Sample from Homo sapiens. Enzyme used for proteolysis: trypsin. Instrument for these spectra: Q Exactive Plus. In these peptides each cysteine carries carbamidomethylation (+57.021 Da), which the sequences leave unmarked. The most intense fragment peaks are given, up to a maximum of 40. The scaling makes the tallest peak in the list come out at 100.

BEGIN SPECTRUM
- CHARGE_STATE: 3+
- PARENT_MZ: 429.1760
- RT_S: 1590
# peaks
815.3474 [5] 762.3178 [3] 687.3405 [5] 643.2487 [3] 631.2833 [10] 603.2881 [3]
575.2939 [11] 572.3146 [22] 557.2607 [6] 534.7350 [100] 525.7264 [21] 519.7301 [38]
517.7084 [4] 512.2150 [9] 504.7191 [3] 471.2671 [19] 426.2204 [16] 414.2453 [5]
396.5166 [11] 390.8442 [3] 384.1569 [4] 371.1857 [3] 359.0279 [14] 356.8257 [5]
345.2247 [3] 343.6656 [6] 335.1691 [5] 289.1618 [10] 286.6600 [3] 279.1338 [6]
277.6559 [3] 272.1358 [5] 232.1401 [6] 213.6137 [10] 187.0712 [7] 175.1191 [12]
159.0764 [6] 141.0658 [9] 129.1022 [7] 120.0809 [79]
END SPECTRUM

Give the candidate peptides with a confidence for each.
FS(+79.97)REEMHNR, 0.99

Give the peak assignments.
y1+ = 175.1191, y2+ = 289.1618, y3+ = 426.2204, y3++ = 213.6137, y4+ = 557.2607, y4++ = 279.1338, y6+ = 815.3474, y2-NH3+ = 272.1358, b5-H3PO4+ = 631.2833, b6-H3PO4+ = 762.3178, prec-H3PO4+++ = 396.5166, F immonium = 120.0809

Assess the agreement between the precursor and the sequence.
A theoretical m/z of 429.1763 puts the error at -0.7 ppm.

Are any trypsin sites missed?
missed=1; after R3.

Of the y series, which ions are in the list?
y1, y2, y3, y4 and y6.

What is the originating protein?
Raftlin (RFTN1, Q14699), residues 449 to 457.